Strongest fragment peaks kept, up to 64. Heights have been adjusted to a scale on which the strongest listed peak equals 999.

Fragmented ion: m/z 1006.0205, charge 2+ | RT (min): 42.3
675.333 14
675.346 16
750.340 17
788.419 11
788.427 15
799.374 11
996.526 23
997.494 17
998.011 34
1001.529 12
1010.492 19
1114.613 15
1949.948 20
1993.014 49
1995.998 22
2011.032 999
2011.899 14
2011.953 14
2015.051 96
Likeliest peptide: TKNENYFLNVLNNQATK (confidence 0.90)
Chemical formula: C88H139N25O29
Precursor error: +4.7 ppm
Explained intensity: 78%
Order taken from the database: T1-Y6, N9-V10, N12-K17
Peak assignments:
m/z 675.346: y(6)
m/z 788.427: y(7)
m/z 1001.529: y(9)
m/z 1114.613: y(10)
m/z 750.340: b(6)
m/z 1010.492: b(8)
m/z 997.494: prec-NH3^2+
m/z 2011.032: prec

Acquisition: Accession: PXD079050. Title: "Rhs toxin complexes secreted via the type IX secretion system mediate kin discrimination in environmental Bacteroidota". The sample is from Chryseobacterium nematophagum. Conditions of this sample: material: culture supernatant (secreted proteins); genotype: wild type; time: overnight culture; extract: TCA precipitation. Proteolytic enzyme: trypsin. MS/MS acquired on timsTOF HT.